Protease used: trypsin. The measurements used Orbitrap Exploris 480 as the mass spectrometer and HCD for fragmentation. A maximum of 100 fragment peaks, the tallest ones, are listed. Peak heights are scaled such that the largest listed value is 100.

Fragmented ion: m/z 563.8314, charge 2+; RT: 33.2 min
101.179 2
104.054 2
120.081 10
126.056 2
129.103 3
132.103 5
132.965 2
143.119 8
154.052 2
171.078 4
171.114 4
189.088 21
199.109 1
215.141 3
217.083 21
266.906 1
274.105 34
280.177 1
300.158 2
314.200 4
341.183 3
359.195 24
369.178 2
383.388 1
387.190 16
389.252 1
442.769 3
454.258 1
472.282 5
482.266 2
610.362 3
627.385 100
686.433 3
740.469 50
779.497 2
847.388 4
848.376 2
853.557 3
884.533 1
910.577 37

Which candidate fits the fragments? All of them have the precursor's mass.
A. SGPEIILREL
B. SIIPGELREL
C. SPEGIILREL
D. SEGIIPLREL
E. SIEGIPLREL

D. Count the b and y ions that match: 1 for A, 1 for B, 1 for C, 9 for D and 5 for E.

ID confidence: high
Peak identities:
132.103  y_1+
143.119  int. GI-CO
171.114  int. GI
189.088  a_2+
217.083  b_2+
274.105  b_3+
300.158  int. EGI
314.200  y_5++
359.195  a_4+
369.178  b_4-H2O+
387.190  b_4+
482.266  b_5-H2O+
610.362  y_5-NH3+
627.385  y_5+
740.469  y_6+
853.557  y_7+
910.577  y_8+